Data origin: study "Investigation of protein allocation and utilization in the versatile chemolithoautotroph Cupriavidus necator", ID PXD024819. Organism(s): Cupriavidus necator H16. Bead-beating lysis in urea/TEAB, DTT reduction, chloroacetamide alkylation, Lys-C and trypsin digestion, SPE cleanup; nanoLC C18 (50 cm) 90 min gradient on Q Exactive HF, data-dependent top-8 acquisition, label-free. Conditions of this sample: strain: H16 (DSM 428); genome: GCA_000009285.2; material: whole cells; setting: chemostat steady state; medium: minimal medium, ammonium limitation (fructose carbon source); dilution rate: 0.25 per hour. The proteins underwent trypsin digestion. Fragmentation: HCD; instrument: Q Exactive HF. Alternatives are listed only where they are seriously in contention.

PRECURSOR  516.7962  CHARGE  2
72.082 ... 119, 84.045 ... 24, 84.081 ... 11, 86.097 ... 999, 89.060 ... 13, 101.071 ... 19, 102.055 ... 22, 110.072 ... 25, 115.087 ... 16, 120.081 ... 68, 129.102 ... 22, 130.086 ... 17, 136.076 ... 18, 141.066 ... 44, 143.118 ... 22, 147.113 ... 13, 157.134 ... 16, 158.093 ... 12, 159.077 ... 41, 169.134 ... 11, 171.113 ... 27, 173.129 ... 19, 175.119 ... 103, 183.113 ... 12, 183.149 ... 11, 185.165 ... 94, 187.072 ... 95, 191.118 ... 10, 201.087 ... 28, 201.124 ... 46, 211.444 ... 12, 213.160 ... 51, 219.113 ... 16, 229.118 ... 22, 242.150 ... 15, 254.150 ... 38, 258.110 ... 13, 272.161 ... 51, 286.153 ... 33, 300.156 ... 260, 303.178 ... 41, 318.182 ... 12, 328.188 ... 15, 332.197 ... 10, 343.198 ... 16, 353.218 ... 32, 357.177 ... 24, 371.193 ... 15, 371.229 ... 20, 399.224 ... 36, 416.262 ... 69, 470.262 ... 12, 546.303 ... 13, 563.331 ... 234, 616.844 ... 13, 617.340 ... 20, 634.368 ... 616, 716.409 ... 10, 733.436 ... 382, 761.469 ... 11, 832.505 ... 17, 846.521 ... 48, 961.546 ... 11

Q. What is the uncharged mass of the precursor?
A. First m/z − 1.00728, then × 2: 1031.578 Da.

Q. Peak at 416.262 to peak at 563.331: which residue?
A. The residue mass of phenylalanine (F) is 147.068, which matches the gap of 147.069.

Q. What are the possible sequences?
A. ADIVAFLQR
Match probability: 99%

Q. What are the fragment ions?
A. 72.082 = Imm-V | 84.045 = Imm-Q-17 | 86.097 = Imm-L/I | 101.071 = Imm-Q | 120.081 = Imm-F | 143.118 = internal VA-28 | 158.093 = y1-17 | 159.077 = a2 | 171.113 = internal VA | 175.119 = y1 | 185.165 = internal IV-28 | 187.072 = b2 | 191.118 = internal AF-28 | 201.124 = internal DI-28 | 213.160 = internal IV | 219.113 = internal AF | 229.118 = internal DI | 242.150 = internal LQ | 272.161 = a3 | 286.153 = y2-17 | 300.156 = b3 | 303.178 = y2 | 318.182 = internal VAF | 328.188 = internal DIV | 332.197 = internal AFL | 371.229 = a4 | 399.224 = b4 | 416.262 = y3 | 470.262 = b5 | 546.303 = y4-17 | 563.331 = y4 | 634.368 = y5 | 716.409 = y6-17 | 733.436 = y6 | 846.521 = y7 | 961.546 = y8

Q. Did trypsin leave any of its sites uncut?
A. There are none.

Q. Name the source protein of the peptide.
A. Nuclear transport factor 2 family protein (H16_B1095, Q0K288), residues 59 to 67.

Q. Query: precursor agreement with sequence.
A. The calculated m/z comes out at 516.7955, for an error of +1.4 ppm.